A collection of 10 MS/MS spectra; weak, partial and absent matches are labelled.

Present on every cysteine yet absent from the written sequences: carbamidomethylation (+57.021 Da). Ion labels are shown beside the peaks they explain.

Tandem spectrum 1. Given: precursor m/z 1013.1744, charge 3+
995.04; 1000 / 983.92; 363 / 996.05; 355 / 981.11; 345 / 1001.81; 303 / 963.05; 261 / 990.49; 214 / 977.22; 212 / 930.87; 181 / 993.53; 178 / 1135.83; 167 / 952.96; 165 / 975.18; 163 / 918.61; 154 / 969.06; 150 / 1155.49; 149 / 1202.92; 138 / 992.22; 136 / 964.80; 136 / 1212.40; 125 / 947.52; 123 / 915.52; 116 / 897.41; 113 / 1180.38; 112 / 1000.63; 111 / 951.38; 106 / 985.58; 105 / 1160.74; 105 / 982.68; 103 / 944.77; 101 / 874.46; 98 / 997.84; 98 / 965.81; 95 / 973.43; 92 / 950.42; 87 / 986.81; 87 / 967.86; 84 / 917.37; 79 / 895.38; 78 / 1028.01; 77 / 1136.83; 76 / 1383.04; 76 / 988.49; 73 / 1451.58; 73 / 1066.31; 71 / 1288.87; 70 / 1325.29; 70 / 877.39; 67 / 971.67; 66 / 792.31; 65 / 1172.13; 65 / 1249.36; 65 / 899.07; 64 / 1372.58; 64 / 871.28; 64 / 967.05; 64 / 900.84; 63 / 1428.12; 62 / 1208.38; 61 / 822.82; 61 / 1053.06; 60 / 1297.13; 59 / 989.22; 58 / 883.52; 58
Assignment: unknown

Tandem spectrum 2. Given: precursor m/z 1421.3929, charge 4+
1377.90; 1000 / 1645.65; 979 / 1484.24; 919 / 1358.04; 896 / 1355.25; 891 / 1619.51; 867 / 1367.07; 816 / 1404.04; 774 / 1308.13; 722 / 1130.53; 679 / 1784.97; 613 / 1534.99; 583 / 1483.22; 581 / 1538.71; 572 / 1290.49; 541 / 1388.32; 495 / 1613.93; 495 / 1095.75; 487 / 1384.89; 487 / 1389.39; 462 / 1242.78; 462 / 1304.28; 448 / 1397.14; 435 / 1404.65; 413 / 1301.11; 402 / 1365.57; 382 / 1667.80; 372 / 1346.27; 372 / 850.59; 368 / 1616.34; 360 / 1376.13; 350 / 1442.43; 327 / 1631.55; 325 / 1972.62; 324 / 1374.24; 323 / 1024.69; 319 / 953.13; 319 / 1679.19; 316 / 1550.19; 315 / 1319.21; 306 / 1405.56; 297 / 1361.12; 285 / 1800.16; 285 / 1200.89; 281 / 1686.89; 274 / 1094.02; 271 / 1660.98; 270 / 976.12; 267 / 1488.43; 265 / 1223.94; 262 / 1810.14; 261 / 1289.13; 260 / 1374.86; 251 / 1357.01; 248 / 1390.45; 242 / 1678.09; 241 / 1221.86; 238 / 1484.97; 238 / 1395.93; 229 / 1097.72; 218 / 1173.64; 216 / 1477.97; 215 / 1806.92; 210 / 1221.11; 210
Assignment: none found

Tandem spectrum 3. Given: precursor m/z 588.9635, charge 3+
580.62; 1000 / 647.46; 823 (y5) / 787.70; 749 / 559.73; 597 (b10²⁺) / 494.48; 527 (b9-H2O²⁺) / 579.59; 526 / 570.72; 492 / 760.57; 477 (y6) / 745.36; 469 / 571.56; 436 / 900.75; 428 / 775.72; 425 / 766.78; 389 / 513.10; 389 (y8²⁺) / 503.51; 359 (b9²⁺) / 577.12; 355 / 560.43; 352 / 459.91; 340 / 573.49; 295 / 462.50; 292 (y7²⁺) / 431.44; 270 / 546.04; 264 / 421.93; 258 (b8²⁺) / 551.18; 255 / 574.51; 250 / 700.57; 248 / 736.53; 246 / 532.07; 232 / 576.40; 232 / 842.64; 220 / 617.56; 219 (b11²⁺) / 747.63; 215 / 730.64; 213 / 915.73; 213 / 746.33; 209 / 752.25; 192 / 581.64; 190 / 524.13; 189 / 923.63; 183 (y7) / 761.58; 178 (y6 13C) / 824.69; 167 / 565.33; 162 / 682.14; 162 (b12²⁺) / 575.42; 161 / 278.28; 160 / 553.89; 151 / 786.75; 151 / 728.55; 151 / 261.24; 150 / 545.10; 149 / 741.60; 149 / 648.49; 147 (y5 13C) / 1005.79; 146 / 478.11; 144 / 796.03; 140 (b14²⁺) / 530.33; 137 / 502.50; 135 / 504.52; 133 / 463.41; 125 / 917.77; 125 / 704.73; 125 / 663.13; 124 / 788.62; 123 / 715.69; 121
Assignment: ARGELDVTYLDEDLR
Estimated probability: 0.70
Other possibilities: another sequence or form [0.30]

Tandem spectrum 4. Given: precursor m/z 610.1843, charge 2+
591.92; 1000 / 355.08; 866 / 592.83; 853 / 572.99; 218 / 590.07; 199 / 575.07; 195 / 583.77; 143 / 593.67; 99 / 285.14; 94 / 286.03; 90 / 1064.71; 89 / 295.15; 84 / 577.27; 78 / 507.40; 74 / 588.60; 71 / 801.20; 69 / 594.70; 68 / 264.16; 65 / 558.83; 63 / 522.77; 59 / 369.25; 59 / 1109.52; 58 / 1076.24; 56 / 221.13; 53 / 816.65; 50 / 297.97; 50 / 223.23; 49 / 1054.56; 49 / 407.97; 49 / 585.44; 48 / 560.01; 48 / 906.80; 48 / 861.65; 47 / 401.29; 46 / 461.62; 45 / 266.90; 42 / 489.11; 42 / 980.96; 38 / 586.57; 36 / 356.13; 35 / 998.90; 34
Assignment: none found

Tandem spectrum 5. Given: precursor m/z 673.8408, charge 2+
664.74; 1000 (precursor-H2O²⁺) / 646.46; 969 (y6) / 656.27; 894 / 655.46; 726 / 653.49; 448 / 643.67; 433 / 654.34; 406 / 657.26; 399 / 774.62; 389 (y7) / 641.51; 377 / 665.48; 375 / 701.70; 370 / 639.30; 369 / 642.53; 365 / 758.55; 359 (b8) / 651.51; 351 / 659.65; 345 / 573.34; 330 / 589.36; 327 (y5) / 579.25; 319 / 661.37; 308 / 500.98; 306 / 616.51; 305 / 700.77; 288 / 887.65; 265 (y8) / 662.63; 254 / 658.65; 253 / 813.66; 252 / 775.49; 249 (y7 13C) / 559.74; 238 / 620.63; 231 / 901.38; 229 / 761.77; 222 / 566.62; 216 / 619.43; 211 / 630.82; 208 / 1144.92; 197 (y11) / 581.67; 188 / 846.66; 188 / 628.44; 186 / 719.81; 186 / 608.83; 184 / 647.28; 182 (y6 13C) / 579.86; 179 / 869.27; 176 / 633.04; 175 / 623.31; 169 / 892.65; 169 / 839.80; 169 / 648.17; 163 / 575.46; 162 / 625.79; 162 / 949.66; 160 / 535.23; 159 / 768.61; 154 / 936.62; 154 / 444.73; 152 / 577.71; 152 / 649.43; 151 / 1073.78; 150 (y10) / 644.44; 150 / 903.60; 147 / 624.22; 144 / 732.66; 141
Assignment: TTAGEIQGPGPYR
Estimated probability: 0.60
Other possibilities: another sequence or form [0.40]

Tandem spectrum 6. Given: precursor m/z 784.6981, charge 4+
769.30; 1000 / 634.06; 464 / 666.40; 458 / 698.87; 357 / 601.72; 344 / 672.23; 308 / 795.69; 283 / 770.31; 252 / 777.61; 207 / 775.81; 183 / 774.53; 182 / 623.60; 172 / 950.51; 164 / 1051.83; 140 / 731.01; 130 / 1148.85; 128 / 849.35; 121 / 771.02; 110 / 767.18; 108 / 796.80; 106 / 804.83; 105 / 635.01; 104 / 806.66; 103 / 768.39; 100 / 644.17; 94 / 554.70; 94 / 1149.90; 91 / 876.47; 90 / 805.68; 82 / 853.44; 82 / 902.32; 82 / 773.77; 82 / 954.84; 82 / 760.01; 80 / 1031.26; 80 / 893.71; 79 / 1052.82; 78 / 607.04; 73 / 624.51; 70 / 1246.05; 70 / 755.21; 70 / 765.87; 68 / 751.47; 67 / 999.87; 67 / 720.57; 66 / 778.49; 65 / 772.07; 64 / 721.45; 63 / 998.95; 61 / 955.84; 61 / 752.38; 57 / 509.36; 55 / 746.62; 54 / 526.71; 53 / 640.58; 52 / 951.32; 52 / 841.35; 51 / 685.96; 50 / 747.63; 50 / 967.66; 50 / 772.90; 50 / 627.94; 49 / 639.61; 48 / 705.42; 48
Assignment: unknown

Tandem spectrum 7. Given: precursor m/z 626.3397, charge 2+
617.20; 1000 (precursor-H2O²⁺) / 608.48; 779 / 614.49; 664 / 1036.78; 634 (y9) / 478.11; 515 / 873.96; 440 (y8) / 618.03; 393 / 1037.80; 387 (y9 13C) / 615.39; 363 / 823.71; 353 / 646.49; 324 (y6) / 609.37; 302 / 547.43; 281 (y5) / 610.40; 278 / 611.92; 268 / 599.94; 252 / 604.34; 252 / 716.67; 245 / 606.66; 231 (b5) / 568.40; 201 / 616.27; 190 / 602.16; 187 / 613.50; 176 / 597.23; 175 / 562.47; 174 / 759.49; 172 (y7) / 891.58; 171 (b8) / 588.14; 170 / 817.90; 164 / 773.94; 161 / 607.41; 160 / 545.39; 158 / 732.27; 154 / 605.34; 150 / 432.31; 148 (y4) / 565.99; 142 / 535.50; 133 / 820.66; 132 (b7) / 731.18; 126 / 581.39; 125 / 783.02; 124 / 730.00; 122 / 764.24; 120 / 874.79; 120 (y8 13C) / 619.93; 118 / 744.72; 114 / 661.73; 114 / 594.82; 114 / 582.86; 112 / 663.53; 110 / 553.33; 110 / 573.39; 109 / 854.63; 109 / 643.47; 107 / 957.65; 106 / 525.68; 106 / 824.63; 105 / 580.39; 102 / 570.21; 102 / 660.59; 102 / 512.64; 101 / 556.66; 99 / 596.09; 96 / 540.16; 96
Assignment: SKYNLVDAVSR
Estimated probability: 0.95
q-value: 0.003
Order not fixed by the main ion series: S1-K2, V9-R11

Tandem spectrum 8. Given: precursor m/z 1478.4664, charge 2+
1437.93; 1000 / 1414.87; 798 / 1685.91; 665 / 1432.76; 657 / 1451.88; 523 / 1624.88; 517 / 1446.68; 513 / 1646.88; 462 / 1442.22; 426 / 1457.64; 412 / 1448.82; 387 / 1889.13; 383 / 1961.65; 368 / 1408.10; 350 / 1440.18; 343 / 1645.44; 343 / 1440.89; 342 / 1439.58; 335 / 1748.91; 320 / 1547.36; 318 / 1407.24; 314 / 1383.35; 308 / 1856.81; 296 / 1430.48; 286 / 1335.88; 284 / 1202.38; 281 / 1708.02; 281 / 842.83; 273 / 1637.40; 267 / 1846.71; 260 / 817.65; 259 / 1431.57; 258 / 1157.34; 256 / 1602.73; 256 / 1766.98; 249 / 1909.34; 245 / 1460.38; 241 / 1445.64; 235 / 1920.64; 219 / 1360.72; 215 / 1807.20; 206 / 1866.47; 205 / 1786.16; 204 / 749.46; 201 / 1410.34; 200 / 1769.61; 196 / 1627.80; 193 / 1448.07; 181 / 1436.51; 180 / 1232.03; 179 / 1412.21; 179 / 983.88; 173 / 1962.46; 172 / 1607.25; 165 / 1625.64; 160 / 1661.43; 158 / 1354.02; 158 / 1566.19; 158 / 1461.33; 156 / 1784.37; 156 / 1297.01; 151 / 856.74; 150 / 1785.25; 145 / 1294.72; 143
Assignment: unidentified

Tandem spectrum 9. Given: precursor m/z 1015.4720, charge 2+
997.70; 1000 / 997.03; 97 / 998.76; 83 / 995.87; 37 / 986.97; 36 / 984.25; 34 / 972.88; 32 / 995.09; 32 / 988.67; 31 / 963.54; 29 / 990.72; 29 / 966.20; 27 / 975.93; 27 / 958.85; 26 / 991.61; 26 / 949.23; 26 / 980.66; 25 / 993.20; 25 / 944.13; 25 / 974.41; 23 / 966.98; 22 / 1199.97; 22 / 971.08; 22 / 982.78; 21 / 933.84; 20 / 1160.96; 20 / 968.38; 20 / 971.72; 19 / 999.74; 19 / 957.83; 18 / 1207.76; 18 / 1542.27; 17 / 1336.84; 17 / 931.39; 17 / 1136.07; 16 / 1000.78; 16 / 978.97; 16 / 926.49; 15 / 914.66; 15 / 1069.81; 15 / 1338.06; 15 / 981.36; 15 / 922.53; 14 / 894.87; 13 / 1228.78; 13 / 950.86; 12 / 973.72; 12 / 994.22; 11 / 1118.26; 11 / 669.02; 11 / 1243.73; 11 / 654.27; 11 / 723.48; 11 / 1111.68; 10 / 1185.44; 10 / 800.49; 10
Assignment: unassigned

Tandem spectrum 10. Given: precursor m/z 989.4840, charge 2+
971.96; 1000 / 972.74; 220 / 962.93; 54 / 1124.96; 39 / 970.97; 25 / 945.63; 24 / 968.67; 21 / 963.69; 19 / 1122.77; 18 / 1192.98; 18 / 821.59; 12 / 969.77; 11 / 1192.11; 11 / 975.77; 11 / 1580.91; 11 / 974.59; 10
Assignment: no confident match

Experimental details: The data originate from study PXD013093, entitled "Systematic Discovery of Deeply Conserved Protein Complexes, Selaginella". Derived from Selaginella moellendorffii. Experimental condition: run type: fraction series; material: green tissue; extract: native protein extract, size exclusion chromatography; fraction: SEC fraction 30. Protein digestion was performed with trypsin. The data come from Orbitrap Fusion Lumos. Fragments were measured at unit resolution, so match them within 0.5 m/z.